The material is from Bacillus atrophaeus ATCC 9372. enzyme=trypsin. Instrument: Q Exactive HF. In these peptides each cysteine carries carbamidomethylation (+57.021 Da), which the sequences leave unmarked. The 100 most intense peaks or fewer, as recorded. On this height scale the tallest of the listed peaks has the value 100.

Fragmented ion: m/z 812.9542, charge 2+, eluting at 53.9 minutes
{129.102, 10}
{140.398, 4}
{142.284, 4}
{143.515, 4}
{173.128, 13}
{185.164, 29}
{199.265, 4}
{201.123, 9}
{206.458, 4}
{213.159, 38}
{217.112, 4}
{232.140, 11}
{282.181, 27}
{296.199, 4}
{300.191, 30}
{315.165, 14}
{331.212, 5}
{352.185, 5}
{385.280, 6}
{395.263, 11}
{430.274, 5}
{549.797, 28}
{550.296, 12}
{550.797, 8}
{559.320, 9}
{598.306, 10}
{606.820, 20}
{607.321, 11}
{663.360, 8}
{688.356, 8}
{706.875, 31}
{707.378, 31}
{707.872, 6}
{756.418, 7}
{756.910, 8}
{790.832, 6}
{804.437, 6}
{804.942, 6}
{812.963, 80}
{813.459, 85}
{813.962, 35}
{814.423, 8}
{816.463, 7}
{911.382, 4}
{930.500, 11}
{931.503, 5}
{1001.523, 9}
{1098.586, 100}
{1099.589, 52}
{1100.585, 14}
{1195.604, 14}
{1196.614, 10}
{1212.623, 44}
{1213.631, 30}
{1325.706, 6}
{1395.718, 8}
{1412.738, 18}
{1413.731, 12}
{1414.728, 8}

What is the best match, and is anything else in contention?
  IVSINPANKEEVVGR	0.99

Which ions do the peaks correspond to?
SI-CO internal 173.128
a2 185.164
SI internal 201.123
b2 213.159
y2 232.140
b3-H2O 282.181
b3 300.191
SIN internal 315.165
y3 331.212
b4-H2O 395.263
y4 430.274
y10++ 549.797
y10++ iso1 550.296
y10++ iso2 550.797
y5 559.320
y11-NH3++ 598.306
y11++ 606.820
y11++ iso1 607.321
y12++ 663.360
y6 688.356
y13++ 706.875
y13++ iso1 707.378
y14++ 756.418
p-NH3++ 804.437
p-NH3++ iso1 804.942
y7 816.463
y8 930.500
y8 iso1 931.503
y9 1001.523
y10 1098.586
y10 iso1 1099.589
y10 iso2 1100.585
y11-NH3 1195.604
y11-NH3 iso1 1196.614
y11 1212.623
y11 iso1 1213.631
y12 1325.706
y13-NH3 1395.718
y13 1412.738
y13 iso1 1413.731
y13 iso2 1414.728

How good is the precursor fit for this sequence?
Error in ppm: -0.4 (calculated m/z 812.9545).

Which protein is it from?
1-pyrroline-5-carboxylate dehydrogenase (rocA, A0ABM5M4L2), residues 52 to 66.

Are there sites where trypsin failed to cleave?
Total missed: 1 (after K9).

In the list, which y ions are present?
y2, y3, y4, y5, y6, y7, y8, y9, y10, y11, y12, y13 and y14.